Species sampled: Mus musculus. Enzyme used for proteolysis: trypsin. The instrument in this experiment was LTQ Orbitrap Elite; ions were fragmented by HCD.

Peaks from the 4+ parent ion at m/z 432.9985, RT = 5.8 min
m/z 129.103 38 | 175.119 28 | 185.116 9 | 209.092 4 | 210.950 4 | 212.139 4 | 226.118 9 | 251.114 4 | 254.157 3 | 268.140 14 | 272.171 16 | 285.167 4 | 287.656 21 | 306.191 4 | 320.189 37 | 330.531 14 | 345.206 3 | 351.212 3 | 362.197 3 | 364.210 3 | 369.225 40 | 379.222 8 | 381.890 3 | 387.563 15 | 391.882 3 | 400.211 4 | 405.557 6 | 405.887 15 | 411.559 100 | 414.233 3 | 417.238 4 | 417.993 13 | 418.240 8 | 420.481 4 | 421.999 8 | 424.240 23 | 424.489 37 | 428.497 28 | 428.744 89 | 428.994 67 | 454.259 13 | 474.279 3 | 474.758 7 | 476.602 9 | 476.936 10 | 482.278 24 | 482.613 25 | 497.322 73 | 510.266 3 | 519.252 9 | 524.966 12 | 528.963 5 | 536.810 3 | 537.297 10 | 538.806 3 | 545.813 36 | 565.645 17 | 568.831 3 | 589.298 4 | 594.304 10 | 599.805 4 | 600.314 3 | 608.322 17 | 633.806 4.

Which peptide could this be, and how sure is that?
QRPTRPPRQDKPPR
ID confidence: confident, 99%

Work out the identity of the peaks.
mz,ion
175.12,y1
185.12,y3²⁺
268.14,b2-NH3
272.17,y2
285.17,b2
320.19,b5²⁺
330.53,b8³⁺
362.20,y6-NH3²⁺
364.21,y9³⁺
369.23,y3
411.56,b10³⁺
417.24,b7²⁺
428.50,parent-H2O⁴⁺
428.74,parent-NH3⁴⁺
428.99,parent-NH3⁴⁺ isotope
454.26,b11³⁺
482.28,y12³⁺
482.61,y12³⁺ isotope
497.32,y4
536.81,y9-H2O²⁺
537.30,y9-NH3²⁺
545.81,y9²⁺
594.30,int(PPRQD)
608.32,b10-NH3²⁺

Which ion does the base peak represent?
What appears at m/z 411.559 is b10³⁺, namely the first 10 residues (QRPTRPPRQD), charge 3+.